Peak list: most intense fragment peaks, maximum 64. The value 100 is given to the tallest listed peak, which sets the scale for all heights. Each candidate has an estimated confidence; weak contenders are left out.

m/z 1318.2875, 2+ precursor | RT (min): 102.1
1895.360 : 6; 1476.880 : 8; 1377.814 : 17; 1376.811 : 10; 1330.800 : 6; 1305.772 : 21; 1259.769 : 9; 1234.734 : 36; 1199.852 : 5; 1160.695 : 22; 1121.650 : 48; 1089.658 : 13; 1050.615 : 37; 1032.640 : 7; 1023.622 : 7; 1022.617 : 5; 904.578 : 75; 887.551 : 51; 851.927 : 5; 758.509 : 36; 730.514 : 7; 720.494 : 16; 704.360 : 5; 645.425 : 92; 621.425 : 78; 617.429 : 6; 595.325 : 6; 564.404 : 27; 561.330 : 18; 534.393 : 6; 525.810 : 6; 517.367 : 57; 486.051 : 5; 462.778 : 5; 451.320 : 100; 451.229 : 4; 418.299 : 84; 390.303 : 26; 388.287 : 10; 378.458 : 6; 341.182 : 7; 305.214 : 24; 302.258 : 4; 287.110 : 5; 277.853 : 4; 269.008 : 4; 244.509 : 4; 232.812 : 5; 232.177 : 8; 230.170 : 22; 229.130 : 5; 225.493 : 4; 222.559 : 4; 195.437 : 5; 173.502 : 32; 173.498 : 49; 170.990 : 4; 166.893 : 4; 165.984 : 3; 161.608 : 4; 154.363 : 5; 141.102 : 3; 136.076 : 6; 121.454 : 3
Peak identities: 451.32 = y1; 564.40 = y2; 621.43 = y3; 720.49 = y4; 904.58 = y6; 1032.64 = y8; 1089.66 = y9; 1160.70 = y10; 1259.77 = y11; 1330.80 = y12; 418.30 = b1; 517.37 = b2; 645.43 = b3; 758.51 = b4; 887.55 = b5; 1050.62 = b6; 1121.65 = b7; 1234.73 = b8; 1305.77 = b9; 1376.81 = b10; 390.30 = a1; 617.43 = a3; 730.51 = a4; 1022.62 = a6; 341.18 = internal PSVG; 136.08 = immonium Y; 305.21 = cleaved tag
Best candidate: [+304.2071]-LVQIEYALAAVAGGAPSVGIK[+304.2071]
ID confidence: 99%
Modifications: a TMTpro tag on the N-terminus and a TMTpro tag on K21
Calculated monoisotopic mass: 2634.5606 Da
Intensity explained: 75%
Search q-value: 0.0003
Protein: Proteasome subunit alpha type-2 (Psma2, P17220)
Taxon: Rattus norvegicus
Precursor neutral mass: 2634.560 Da

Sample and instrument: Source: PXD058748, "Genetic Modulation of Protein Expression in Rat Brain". Organism of origin: Rattus norvegicus. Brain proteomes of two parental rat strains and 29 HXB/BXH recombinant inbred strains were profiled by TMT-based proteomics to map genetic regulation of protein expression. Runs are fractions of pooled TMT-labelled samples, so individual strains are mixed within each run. Recorded for this sample: material: whole brain. The sample was digested using trypsin. Instrument used: Orbitrap Fusion. Fragmentation used: HCD.